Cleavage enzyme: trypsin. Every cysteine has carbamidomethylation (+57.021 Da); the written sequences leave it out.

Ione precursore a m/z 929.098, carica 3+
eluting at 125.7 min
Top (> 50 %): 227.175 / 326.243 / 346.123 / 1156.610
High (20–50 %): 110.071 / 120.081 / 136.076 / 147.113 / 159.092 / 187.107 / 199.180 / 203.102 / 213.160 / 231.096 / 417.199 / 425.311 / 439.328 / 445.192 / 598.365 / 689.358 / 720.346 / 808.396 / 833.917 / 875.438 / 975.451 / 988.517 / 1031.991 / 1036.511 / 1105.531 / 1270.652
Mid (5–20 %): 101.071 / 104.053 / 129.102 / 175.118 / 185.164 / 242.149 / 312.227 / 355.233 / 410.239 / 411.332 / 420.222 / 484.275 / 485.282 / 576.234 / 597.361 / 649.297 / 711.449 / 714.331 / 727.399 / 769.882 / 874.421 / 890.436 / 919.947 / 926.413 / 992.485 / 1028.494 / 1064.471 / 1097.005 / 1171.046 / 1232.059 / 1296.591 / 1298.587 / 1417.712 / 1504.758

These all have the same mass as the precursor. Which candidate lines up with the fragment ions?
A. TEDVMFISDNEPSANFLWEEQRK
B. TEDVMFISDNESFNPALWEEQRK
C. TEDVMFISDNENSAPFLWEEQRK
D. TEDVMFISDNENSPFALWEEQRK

TEDVMFISDNESFNPALWEEQRK, candidate B. The counts of b and y ions that match are 14 for A, 17 for B, 14 for C and 14 for D.

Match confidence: secure
Explained peaks: y1 at 147.113 | y5 at 689.358 | y6 at 875.438 | y7 at 988.517 | y9 at 1156.610 | y10 at 1270.652 | y11 at 1417.712 | y12 at 1504.758 | y14^2 at 874.421 | y16^2 at 975.451 | y17^2 at 1031.991 | y18^2 at 1105.531 | y19^2 at 1171.046 | b2 at 231.096 | b3 at 346.123 | b4 at 445.192 | b5 at 576.234 | y1-H2O at 129.102 | y13-H2O^2 at 808.396 | y18-NH3^2 at 1097.005 | a2 at 203.102 | a4 at 417.199 | Imm-Q at 101.071 | Imm-M at 104.053 | Imm-F at 120.081 | Imm-W at 159.092